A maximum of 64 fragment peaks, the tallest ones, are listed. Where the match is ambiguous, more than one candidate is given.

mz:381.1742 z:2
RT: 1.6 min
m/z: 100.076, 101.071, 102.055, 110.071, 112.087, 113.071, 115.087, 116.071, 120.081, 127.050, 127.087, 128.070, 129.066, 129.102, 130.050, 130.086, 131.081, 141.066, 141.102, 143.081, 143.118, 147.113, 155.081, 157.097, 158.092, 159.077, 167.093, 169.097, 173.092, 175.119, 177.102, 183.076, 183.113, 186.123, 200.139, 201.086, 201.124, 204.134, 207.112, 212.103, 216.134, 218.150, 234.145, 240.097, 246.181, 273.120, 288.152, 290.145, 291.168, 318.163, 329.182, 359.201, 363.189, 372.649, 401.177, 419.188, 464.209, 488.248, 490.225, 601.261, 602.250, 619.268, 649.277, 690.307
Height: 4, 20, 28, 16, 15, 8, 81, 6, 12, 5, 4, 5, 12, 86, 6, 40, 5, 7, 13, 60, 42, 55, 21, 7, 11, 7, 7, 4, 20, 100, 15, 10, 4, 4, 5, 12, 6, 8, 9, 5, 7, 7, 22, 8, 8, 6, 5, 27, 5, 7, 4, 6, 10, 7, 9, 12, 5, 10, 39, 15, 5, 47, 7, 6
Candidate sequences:
  AAEAEDR [high, 99%]
Calculated mass: 760.3351 Da; Matched intensity: 43%; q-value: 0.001; Measured neutral mass: 760.334 Da
Ion assignments:
102.055 → immonium E
112.087 → immonium R-NH3
115.087 → a2
143.081 → b2
158.092 → y1-NH3
175.119 → y1
273.120 → y2-NH3
290.145 → y2
401.177 → y3-H2O
419.188 → y3
490.225 → y4
601.261 → y5-H2O
619.268 → y5
690.307 → y6

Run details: Proteolysis: trypsin. Spectra were acquired by HCD fragmentation; the instrument was Q Exactive HF.